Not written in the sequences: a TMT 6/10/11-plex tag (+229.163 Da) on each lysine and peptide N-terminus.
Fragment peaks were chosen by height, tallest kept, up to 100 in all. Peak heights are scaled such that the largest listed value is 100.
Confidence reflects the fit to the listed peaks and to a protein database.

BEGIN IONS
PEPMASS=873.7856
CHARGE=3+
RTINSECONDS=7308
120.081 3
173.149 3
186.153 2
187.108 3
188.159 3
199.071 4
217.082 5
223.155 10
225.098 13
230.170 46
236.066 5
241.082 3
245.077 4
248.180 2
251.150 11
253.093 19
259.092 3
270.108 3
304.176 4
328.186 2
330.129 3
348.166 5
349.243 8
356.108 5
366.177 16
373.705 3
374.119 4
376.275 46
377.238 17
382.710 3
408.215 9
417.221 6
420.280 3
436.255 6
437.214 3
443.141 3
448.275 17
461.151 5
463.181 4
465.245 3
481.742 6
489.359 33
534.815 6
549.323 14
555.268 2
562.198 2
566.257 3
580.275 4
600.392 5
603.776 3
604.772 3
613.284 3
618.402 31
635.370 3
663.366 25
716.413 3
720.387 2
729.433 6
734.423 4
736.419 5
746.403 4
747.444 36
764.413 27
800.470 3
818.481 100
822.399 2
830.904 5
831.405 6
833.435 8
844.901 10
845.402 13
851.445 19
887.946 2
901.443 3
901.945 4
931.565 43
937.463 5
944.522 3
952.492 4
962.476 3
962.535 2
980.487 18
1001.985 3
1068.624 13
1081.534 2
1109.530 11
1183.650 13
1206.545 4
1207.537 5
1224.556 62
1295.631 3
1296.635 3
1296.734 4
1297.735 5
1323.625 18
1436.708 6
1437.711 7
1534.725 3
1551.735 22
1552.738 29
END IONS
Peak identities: y1 +K = 376.275; y2 +L = 489.359; y3 +E = 618.402; y4 +E = 747.444; y5 +A = 818.481; y6 +L = 931.565; y7 +H = 1068.624; y7++ = 534.815; y8 +D = 1183.650; y9 +I = 1296.734; b1 +F = 377.238; b2 +A = 448.275; b3 +T = 549.323; b4 +N = 663.366; b5 +T = 764.413; b6 +S = 851.445; b7 +E = 980.487; b8 +E = 1109.530; b9 +D = 1224.556; b10 +V = 1323.625; b11 +I = 1436.708; b12 +D = 1551.735; b13++ +H = 844.901; b14++ +L = 901.443; y3-H2O = 600.392; y4-H2O = 729.433; y5-H2O = 800.470; b5-H2O = 746.403; b6-H2O = 833.435; b7-H2O = 962.476; b9-H2O = 1206.545; b9-NH3 = 1207.537; a1 = 349.243; a2 = 420.280; a4 = 635.370; a5 = 736.419; a7 = 952.492; a8 = 1081.534; a10 = 1295.631; int(SE-H2O) = 199.071; int(SE) = 217.082; int(HL-CO) = 223.155; int(DH-CO) = 225.098; int(EE-H2O) = 241.082; int(ED) = 245.077; int(HL) = 251.150; int(DH) = 253.093; int(EE) = 259.092; int(DVI) = 328.186; int(AEE) = 330.129; int(EED-H2O) = 356.108; int(IDH) = 366.177; int(EED) = 374.119; int(DHLA) = 437.214; int(SEED) = 461.151; int(VIDH) = 465.245; immonium F = 120.081; intact tag = 230.170; b13++ M+1 = 845.402; b14++ M+1 = 901.945; a10 M+1 = 1296.635; y9 M+1 = 1297.735; b11 M+1 = 1437.711; b12 M+1 = 1552.738
Assignment: FATNTSEEDVIDHLAEELK [very likely, 90%]
Formula: C109[13C]8H185N25[15N]2O40; Theoretical neutral mass: 2618.3481 Da; Error: -5.0 ppm; Matched intensity: 87%; Taxon: Drosophila melanogaster; Measured neutral mass: 2618.335 Da

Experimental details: Sample species: Drosophila melanogaster. Proteolytic enzyme: trypsin. Mass spectrometer: Orbitrap Fusion. Fragmentation method: HCD.